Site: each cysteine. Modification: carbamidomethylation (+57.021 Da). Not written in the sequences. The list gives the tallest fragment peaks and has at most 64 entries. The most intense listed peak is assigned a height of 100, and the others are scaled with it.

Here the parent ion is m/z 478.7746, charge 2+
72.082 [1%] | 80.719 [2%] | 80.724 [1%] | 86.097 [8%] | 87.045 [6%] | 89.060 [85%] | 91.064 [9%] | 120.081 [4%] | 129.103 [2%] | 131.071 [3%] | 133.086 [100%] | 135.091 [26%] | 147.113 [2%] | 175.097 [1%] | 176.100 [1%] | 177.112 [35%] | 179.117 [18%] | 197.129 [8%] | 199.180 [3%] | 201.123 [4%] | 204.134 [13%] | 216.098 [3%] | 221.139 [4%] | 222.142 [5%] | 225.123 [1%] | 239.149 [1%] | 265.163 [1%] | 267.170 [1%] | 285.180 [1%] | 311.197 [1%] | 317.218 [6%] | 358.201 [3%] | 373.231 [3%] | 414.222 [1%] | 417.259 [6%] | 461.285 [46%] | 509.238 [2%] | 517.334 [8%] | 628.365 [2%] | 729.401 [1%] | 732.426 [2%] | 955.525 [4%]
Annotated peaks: imm. L/I at 86.097, y1-H2O at 129.103, y1 at 147.113, a2 at 197.129, y2 at 204.134, b2 at 225.123, y3 at 317.218, y7-NH3++ at 358.201, b5-H2O at 509.238, y5 at 517.334, y6-NH3 at 628.365, y7 at 732.426
Plausible peptides:
#1 [Gln->pyro-Glu]-QLSQSLLGK (0.90)
Molecular formula: C42H73N11O14
Intensity explained: 13%
Backbone bonds with an ion: 5 of 8
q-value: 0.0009

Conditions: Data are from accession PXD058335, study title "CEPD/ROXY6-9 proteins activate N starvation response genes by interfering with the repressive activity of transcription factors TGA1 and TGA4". The sample was sourced from Arabidopsis thaliana. Sample conditions: strain: Col-0; material: root; treatment: biotin 150 µM, 1 h; extract: streptavidin pull-down of biotinylated proteins. Enzyme: trypsin. Data were collected on Q Exactive HF. Peaks come from MaxQuant's processed lists, in which most multiply charged fragments are given as 1+.